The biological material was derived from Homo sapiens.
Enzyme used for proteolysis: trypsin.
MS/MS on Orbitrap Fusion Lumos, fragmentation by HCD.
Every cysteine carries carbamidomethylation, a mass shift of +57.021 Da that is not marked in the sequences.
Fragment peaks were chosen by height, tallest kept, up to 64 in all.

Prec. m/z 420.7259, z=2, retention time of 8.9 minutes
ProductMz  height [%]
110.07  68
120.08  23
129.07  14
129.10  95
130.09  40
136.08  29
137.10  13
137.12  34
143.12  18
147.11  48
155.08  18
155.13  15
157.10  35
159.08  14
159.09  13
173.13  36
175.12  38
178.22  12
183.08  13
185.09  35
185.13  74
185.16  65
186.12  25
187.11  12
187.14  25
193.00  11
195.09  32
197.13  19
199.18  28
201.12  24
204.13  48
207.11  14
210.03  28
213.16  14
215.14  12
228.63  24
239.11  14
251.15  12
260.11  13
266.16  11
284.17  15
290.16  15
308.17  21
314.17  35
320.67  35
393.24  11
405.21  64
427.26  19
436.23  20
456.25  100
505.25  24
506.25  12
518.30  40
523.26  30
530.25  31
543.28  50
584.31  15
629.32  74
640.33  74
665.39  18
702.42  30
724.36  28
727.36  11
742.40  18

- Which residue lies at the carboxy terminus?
  Arginine (R).

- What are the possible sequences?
  LSPSPSSR(+10.01)
Est. probability: 99%

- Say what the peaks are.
  185.13 y1; 456.25 y4; 228.63 y4²⁺; 543.28 y5; 640.33 y6; 320.67 y6²⁺; 727.36 y7; 201.12 b2; 173.13 a2

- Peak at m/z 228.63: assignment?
  The signal at m/z 228.63 corresponds to y4²⁺, namely the last 4 residues (PSSR), charge 2+.

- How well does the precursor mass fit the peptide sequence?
  Error in ppm: -0.5 (calculated m/z 420.7261).

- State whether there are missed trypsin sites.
  No site was missed.